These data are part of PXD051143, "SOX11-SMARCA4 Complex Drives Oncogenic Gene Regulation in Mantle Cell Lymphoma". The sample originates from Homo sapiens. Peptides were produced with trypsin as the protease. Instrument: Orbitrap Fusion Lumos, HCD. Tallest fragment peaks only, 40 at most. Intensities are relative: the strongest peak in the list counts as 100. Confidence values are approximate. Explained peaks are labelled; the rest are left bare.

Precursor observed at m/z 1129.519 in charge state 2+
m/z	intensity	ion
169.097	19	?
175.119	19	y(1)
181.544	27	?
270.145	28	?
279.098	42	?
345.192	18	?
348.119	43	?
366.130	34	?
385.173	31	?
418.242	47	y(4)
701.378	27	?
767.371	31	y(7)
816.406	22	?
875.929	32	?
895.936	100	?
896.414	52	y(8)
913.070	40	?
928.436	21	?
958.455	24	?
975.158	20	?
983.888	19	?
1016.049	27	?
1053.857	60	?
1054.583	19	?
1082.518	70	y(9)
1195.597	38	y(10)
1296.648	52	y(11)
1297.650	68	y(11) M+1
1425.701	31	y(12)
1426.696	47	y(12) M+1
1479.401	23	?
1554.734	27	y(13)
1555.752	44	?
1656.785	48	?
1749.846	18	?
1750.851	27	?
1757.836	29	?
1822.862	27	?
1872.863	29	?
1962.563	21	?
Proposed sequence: GLSEDTTEETLK[+58.0055]ESFDGSVR (low, 40%)
Neutral mass: 2257.023 Da